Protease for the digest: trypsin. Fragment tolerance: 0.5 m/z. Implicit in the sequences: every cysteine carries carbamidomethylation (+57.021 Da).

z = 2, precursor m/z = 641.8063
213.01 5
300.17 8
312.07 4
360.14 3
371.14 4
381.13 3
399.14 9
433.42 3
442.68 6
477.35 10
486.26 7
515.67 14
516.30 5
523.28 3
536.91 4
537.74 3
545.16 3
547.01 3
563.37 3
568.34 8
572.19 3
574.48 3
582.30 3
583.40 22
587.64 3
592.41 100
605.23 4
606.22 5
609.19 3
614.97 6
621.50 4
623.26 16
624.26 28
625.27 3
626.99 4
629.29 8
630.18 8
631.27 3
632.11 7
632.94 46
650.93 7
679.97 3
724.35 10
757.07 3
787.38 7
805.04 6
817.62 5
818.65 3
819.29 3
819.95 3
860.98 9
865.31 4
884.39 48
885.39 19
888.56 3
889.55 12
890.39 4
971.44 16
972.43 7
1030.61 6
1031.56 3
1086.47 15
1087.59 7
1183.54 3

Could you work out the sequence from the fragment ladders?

Taking the precursor at m/z 641.8063 with its charge of 2+, we get a neutral mass of 1281.598 Da.

We read the y series from the C-terminus, starting from water plus a proton (19.018):
y ion 360.14: +341.12 = an unresolved gap
y ion 523.28: +163.14 = Y
y ion 624.26: +100.98 = T
y ion 787.38: +163.12 = Y
y ion 884.39: +97.01 = P
y ion 971.44: +87.05 = S
y ion 1086.47: +115.03 = D
y ion 1183.54: +97.07 = P
Delta mass, final y ion to intact peptide (MH+): 99.07 = V

With a proton (1.007) as the starting point, the b ladder from the N-terminus reads:
b ion 312.07: +311.06 = an unresolved gap
b ion 399.14: +87.07 = S

That gives VPDSPYTY[gap 341.12]; these steps do not settle the rest.

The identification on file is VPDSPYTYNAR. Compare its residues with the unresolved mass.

- NAR: calculated 341.181, observed 341.12
The whole peptide comes to 1281.599 Da, against 1281.598 measured.

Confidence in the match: 99%
Fragment assignments: 360.14 = y3+, 523.28 = y4+, 624.26 = y5+, 787.38 = y6+, 884.39 = y7+, 442.68 = y7++, 971.44 = y8+, 486.26 = y8++, 1086.47 = y9+, 1183.54 = y10+, 592.41 = y10++, 312.07 = b3+, 399.14 = b4+, 606.22 = y5-H2O+, 477.35 = y8-H2O++, 583.40 = y10-H2O++, 381.13 = b4-H2O+, 371.14 = a4+, 632.94 = prec-H2O++, 625.27 = y5+ M+1, 885.39 = y7+ M+1, 972.43 = y8+ M+1, 1087.59 = y9+ M+1